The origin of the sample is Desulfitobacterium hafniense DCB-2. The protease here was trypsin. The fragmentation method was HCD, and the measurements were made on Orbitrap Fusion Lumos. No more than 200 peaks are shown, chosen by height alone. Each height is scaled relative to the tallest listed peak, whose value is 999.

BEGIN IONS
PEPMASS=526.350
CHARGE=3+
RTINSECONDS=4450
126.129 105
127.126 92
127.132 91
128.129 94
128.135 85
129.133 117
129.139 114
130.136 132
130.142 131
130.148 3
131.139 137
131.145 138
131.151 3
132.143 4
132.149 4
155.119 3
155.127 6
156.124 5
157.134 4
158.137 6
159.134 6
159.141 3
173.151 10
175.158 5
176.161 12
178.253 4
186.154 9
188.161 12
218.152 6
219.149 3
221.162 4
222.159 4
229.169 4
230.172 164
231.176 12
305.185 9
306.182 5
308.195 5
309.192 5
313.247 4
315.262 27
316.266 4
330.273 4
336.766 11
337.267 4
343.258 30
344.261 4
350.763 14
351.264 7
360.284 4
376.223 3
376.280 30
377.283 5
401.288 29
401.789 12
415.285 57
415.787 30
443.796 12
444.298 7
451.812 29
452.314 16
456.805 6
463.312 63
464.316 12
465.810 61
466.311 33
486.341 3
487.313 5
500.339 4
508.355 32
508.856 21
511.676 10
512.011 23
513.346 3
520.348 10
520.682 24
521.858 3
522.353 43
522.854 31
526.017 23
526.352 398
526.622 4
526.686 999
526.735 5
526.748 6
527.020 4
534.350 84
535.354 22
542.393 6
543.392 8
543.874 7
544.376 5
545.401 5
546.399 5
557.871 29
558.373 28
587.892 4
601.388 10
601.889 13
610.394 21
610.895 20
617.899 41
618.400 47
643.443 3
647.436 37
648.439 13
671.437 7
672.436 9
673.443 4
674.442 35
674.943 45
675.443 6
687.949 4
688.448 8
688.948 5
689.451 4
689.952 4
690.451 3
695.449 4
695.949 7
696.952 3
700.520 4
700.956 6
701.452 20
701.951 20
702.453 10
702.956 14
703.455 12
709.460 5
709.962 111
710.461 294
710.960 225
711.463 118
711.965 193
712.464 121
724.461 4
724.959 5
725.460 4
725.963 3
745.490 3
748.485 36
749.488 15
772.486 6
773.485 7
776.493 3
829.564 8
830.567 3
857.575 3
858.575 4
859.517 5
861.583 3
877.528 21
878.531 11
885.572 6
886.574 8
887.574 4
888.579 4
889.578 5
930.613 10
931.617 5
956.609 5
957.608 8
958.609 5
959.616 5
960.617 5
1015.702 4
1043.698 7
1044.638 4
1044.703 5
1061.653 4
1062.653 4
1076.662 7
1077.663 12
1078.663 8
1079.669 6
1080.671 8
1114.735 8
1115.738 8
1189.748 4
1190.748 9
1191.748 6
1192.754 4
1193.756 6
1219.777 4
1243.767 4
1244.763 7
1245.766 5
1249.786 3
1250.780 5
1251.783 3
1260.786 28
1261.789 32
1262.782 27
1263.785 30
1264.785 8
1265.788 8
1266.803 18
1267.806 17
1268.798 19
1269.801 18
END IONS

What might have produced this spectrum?
[+229.1629]-IK[+229.1629]ETLASK[+229.1629]
Reliability: 0.99

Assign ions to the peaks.
reporter ion = 126.13; reporter ion = 127.13; reporter ion = 127.13; reporter ion = 128.13; reporter ion = 128.14; reporter ion = 129.13; reporter ion = 129.14; reporter ion = 130.14; reporter ion = 130.14; reporter ion = 130.15; reporter ion = 131.14; reporter ion = 131.15; reporter ion = 131.15; reporter ion M+1 = 132.14; reporter ion M+1 = 132.15; intact tag = 230.17; intact tag M+1 = 231.18; a1 = 315.26; a1 M+1 = 316.27; b1 = 343.26; b1 M+1 = 344.26; b2(2+) = 350.76; b2(2+) M+1 = 351.26; y1 = 376.28; y1 M+1 = 377.28; b3(2+) = 415.29; b3(2+) M+1 = 415.79; b4-H2O(2+) = 456.81; y2 = 463.31; y2 M+1 = 464.32; b4(2+) = 465.81; b4(2+) M+1 = 466.31; b5-H2O(2+) = 513.35; prec-H2O(3+) = 520.35; b5(2+) = 522.35; b5(2+) M+1 = 522.85; prec(3+) = 526.35; y3 = 534.35; y3 M+1 = 535.35; b6(2+) = 557.87; b6(2+) M+1 = 558.37; b7(2+) = 601.39; b7(2+) M+1 = 601.89; y7(2+) = 617.90; y7(2+) M+1 = 618.40; y4 = 647.44; y4 M+1 = 648.44; b2 = 700.52; y5 = 748.49; y5 M+1 = 749.49; b3 = 829.56; b3 M+1 = 830.57; y6-H2O = 859.52; y6 = 877.53; y6 M+1 = 878.53; b4 = 930.61; b4 M+1 = 931.62; a5 = 1015.70; b5 = 1043.70; b5 M+1 = 1044.70; b6 = 1114.74; b6 M+1 = 1115.74

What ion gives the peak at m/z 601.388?
What appears at m/z 601.388 is b7(2+), namely the first 7 residues (IKETLAS), charge 2+.

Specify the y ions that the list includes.
y1, y2, y3, y4, y5, y6 and y7.

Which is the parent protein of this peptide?
Band 7 protein (Dhaf_0815, B8FWZ2), residues 159 to 166.

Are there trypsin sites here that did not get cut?
Number missed: 1, directly after K2.